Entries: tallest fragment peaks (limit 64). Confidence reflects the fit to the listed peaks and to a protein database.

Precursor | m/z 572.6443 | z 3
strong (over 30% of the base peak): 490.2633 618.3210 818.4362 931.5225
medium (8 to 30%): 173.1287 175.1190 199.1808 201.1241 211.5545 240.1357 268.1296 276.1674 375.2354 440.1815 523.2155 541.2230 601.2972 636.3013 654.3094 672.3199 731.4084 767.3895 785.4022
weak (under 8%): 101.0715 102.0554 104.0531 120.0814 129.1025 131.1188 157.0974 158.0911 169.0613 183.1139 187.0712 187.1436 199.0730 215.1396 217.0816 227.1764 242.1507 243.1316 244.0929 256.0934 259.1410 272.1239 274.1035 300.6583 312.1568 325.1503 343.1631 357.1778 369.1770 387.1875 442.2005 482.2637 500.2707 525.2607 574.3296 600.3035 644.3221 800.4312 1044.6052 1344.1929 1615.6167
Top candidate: EGVGDTLLISLQDVTR
Conf.: very high, 99%
Chemical formula: C73H126N20O27 | Precursor mass error: +0.5 ppm | Matched intensity: 86% | Protein: Putative tRNA-binding protein YtpR (ytpR, O34943) | Organism: Bacillus subtilis | Measured neutral mass: 1714.911 Da | Order not shown by the fragments: E1-G2, V3-G4, D5-L7
Fragment ions:
- y(7), 818.4362
- y(5), 618.3210
- y(8), 931.5225
- y(4), 490.2633
- y(3), 375.2354
- int(IS-CO), 173.1287
- y(6), 731.4084
- y(1), 175.1190
- b(6)-H2O, 541.2230
- y(2), 276.1674
- b(7)-H2O, 654.3094
- int(IS), 201.1241
- y(5)-NH3, 601.2972
- int(LL-CO), 199.1808
- b(3)-H2O, 268.1296
- b(8), 785.4022
- b(7), 672.3199
- b(5)-H2O, 440.1815
- b(8)-H2O, 767.3895
- int(GDTL), 387.1875
- int(GV-CO), 129.1025
- int(GDT), 274.1035
- b(4)-H2O, 325.1503
- int(TL), 215.1396
- imm(Q), 101.0715
- b(2)-H2O, 169.0613
- int(GDT-H2O), 256.0934
- a(7), 644.3221
- int(LQ), 242.1507
- int(QD), 244.0929
- y(2)-NH3, 259.1410
- int(IS-H2O), 183.1139
- int(TL-CO), 187.1436
- b(2), 187.0712
- a(1), 102.0554
- int(LL), 227.1764
- b(4), 343.1631
- y(5)-H2O^2+, 300.6583
- int(VGD), 272.1239
- y(7)-H2O, 800.4312
- y(1)-NH3, 158.0911
- y(9), 1044.6052
- int(LQD), 357.1778
- int(GV), 157.0974
- int(DT), 217.0816
- int(DT-H2O), 199.0730

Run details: The sample material stems from Bacillus subtilis subsp. subtilis str. 168. Sample details: strain: 168. The protease here was trypsin. The spectra were recorded on Q Exactive.